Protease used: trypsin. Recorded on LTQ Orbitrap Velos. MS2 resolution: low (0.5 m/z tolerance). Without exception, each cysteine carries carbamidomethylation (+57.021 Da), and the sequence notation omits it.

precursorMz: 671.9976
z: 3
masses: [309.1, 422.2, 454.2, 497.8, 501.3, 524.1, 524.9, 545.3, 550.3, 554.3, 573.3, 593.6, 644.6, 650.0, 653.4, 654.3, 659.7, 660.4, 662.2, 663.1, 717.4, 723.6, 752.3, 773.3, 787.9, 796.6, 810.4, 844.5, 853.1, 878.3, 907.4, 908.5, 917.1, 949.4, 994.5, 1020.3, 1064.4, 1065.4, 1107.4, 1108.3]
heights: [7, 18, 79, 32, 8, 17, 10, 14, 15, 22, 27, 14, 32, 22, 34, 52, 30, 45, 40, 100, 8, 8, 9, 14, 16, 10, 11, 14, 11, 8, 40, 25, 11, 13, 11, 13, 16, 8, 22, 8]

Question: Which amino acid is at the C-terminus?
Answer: That is arginine (R).

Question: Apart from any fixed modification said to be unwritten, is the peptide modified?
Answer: Yes - a SILAC label on K2, oxidation on M13 and a heavy SILAC label on R18.

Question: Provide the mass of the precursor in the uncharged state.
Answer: The expression (m/z − 1.00728) × 3 evaluates to 2012.971 Da.

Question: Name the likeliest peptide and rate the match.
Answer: GK(+4)EDEGEEAASPM(ox)LQIQR(+6) (prob. 0.99)

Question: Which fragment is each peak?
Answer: 454.2 = y7^2 | 907.4 = y7 | 497.8 = y8^2 | 908.5 = y7 isotope | 554.3 = b11^2 | 1107.4 = b11 | 422.2 = y3 | 787.9 = b15-H2O^2 | 550.3 = y4 | 844.5 = b16-H2O^2 | 545.3 = b11-H2O^2 or b5-H2O | 1020.3 = b10 | 949.4 = b9 | 994.5 = y8 | 810.4 = y6 | 796.6 = b15^2 | 878.3 = b8 | 1108.3 = b11 isotope | 723.6 = b14-H2O^2 | 717.4 = y13-H2O^2 | 309.1 = y2

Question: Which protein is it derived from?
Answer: Cytoplasmic dynein 1 heavy chain 1 (DYNC1H1, Q14204), residues 2400 to 2417.